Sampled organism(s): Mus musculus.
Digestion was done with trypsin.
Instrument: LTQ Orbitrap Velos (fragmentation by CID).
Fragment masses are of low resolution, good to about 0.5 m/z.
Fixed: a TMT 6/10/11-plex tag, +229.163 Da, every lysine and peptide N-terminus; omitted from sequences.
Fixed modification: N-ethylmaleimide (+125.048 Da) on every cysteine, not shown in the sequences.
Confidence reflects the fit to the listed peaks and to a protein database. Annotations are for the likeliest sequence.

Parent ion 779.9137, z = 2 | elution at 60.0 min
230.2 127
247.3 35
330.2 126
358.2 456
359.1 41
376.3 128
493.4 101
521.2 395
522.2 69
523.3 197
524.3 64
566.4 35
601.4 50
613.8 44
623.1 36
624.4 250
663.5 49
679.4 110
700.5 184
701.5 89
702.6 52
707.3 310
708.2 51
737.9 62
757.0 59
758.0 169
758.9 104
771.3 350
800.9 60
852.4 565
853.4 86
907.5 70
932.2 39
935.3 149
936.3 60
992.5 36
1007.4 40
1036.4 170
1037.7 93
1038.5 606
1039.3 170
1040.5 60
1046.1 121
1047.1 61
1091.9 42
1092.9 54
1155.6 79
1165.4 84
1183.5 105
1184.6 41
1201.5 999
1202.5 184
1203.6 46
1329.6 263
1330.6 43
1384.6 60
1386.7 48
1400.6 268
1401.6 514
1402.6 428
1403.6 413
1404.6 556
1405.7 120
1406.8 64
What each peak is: 376.3 = y1 | 523.3 = y2 | 624.4 = y3 | 852.4 = y4 | 1038.5 = y5 | 1201.5 = y6 | 601.4 = y6^2 | 358.2 = b1 | 521.2 = b2 | 707.3 = b3 | 935.3 = b4 | 1036.4 = b5 | 1183.5 = b6 | 1165.4 = b6-18 | 330.2 = a1 | 493.4 = a2 | 679.4 = a3 | 907.5 = a4 | 1155.6 = a6 | 771.3 = parent-18^2 | 359.1 = b1 13C | 522.2 = b2 13C | 524.3 = y2 13C | 708.2 = b3 13C | 853.4 = y4 13C | 936.3 = b4 13C | 1039.3 = y5 13C | 1202.5 = y6 13C
Top candidate: QYWCTFK
Chance of being right: 99%
Monoisotopic mass: 1557.8056 Da | Mass error: +4.7 ppm | Species: Mus musculus | Order not fixed by the main ion series: none